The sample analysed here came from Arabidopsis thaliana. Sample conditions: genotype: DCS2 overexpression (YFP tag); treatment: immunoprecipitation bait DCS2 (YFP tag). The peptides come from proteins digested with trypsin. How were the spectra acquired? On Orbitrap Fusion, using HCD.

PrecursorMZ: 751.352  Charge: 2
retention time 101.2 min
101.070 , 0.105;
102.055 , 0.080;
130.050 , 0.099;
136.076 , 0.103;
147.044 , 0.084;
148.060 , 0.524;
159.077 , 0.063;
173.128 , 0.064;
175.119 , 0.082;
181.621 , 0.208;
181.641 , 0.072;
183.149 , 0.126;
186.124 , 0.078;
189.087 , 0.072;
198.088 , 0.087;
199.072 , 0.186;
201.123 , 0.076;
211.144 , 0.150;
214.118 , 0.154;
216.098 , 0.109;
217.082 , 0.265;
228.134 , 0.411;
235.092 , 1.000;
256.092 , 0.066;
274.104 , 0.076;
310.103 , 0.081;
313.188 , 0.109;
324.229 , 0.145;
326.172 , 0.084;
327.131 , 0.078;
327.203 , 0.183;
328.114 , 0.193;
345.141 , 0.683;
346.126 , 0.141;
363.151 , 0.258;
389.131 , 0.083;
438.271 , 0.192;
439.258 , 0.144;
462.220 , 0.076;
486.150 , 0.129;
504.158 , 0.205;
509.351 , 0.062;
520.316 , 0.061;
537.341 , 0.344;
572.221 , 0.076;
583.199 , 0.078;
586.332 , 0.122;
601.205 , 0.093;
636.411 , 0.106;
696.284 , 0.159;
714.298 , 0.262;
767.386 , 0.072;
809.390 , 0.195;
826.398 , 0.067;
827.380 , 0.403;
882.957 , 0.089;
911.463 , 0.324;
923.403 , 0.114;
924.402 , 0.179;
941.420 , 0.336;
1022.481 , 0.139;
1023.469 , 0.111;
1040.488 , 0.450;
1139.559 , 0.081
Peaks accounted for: Q immonium (101.07), E immonium (102.06), y1-H2O (130.05), y1 (148.06), int GT (159.08), int PL-CO (183.15), int NV-CO (186.12), int QS-H2O (198.09), int PL (211.14), int NV (214.12), int QS (216.10), y2-H2O (217.08), int LN (228.13), y2 (235.09), b3-H2O (256.09), b3 (274.10), int NVV (313.19), int PLL (324.23), int DPL (326.17), int LNV (327.20), int DDP (328.11), y3-H2O (345.14), y3-NH3 (346.13), y3 (363.15), b4 (389.13), int PLLN (438.27), int DPLL (439.26), y4 (462.22), b5-H2O (486.15), b5 (504.16), int PLLNV (537.34), b6-H2O (583.20), b6 (601.21), int PLLNVV (636.41), b7-H2O (696.28), b7 (714.30), b8 (827.38), b9-H2O (923.40), b9-NH3 (924.40), b9 (941.42), b10-H2O (1022.48), b10-NH3 (1023.47), b10 (1040.49), b11 (1139.56)
Possible identities: {"DGTDDPLLNVVQSE": "confident, 99%"}
PTMs: none | Formula: C62H100N16O27 | Monoisotopic mass: 1500.6944 Da | Backbone bonds with an ion: 11 of 13 | Termini: one end was not made by the enzyme